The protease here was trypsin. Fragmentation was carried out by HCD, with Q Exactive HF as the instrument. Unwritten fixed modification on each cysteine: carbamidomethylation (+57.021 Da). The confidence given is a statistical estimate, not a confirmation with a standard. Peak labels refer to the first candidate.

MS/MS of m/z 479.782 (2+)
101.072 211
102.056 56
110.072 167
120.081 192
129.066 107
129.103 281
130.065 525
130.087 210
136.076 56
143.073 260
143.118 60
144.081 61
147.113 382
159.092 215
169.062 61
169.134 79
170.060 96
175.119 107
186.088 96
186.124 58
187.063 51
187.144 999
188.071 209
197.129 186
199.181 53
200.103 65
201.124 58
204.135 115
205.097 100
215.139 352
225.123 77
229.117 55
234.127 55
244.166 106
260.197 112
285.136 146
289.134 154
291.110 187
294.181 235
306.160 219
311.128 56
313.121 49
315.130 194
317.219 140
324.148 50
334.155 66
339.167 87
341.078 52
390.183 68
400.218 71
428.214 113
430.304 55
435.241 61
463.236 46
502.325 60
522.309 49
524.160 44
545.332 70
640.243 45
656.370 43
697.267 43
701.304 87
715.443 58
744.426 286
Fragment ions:
mz,ion
147.113,y1 +K
204.135,y2 +G
317.219,y3 +L
430.304,y4 +I
545.332,y5 +D
744.426,y7 +AQ
215.139,b2 +TL
129.103,y1-H2O
130.087,y1-NH3
186.124,y2-H2O
197.129,b2-H2O
187.144,a2
315.130,AQD internal
428.214,LAQD internal
101.072,imm Q
Candidates:
1. TLAQDILGK - almost certain, 99%
PTMs: none; Formula: C42H75N11O14; Share of listed intensity explained: 42%; Bonds covered: 6 of 8; Neutral mass: 957.549 Da; Residues whose order the peaks leave open: T1-L2, A3-Q4